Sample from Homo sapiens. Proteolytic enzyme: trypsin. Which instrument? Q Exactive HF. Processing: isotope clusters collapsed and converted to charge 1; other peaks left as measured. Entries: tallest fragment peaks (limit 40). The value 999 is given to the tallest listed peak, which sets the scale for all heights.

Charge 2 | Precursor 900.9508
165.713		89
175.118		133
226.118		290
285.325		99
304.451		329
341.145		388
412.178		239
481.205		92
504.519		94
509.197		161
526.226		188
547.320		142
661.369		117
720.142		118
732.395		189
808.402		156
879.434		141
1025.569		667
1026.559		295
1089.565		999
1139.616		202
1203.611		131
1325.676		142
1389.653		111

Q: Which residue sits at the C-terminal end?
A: Arginine (R)

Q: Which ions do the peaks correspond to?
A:
175.118: y1
341.145: internal-PQD
526.226: internal-PQDAN
547.320: y5
661.369: y6
732.395: y7
879.434: y8
1025.569: y10-CH4SO
1089.565: y10
1139.616: y11-CH4SO
1203.611: y11
1325.676: y13-CH4SO
1389.653: y13

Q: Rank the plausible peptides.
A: VSPQDANPLM[Oxidation]ANGTLTR - firm, 99%

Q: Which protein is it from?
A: Catenin delta-1 (CTNND1, O60716), residues 46 to 62.

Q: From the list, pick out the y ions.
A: y1, y5, y6, y7, y8, y10, y11 and y13.

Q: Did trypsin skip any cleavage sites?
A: None present.

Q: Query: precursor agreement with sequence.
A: Referenced to the computed m/z of 900.9491, the error is +1.9 ppm.